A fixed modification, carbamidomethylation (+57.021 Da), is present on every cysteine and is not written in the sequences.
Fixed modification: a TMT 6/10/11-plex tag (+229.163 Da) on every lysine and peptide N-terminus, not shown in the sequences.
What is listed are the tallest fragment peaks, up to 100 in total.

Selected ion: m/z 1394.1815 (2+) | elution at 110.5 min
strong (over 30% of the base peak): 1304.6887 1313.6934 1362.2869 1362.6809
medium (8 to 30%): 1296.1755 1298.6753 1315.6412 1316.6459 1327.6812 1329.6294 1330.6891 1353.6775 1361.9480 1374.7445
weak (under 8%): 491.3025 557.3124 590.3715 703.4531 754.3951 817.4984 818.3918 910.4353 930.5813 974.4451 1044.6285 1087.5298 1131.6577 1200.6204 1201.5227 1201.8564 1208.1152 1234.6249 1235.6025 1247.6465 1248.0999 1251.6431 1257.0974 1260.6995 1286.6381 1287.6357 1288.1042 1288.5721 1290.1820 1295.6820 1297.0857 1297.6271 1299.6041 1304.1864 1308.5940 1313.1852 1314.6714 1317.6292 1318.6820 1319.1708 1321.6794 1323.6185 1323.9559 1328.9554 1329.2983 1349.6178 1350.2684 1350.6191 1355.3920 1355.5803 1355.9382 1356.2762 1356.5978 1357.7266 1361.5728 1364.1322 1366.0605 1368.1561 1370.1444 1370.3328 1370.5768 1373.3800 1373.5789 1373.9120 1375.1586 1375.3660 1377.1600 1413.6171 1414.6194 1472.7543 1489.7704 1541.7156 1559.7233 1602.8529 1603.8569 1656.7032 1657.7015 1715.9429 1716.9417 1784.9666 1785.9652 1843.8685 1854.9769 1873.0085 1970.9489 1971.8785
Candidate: PTEM(ox)NSS(ph)LLDNESNLNLVDK
Probability correct: 70%
Lower-ranked matches: PTEM(ox)NS(ph)SLLDNESNLNLVDK (20%)
Too few site-determining ions to place the modification firmly.
Protein: Cation diffusion facilitator family protein, putative (PF3D7_0715900, Q8IBU1)
Position in protein: 2-21
Organism: Plasmodium falciparum
Neutral mass: 2786.348 Da
Labelled peaks, taking the likeliest candidate: 491.3025 [y2]; 557.3124 [b3]; 590.3715 [y3]; 703.4531 [y4]; 754.3951 [b5-CH4SO]; 817.4984 [y5]; 818.3918 [b5]; 930.5813 [y6]; 974.4451 [b7-H3PO4]; 1044.6285 [y7]; 1087.5298 [b8-H3PO4]; 1131.6577 [y8]; 1200.6204 [b9-H3PO4]; 1260.6995 [y9]; 1315.6412 [b10-H3PO4]; 1316.6459 [b10-H3PO4 isotope]; 1349.6178 [b10-CH4SO]; 1350.6191 [b10-CH4SO isotope]; 1357.7266 [y10-NH3]; 1374.7445 [y10]; 1413.6171 [b10]; 1414.6194 [b10 isotope]; 1472.7543 [y11-NH3]; 1489.7704 [y11]; 1602.8529 [y12]; 1603.8569 [y12 isotope]; 1656.7032 [b12]; 1657.7015 [b12 isotope]; 1715.9429 [y13]; 1716.9417 [y13 isotope]; 1784.9666 [y14-H3PO4]; 1785.9652 [y14-H3PO4 isotope]

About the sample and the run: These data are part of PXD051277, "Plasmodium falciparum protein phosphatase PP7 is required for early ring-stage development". The material is from Plasmodium falciparum 3D7. The peptides come from proteins digested with trypsin. Mass spectrometer: Orbitrap Eclipse. Fragmentation method: CID.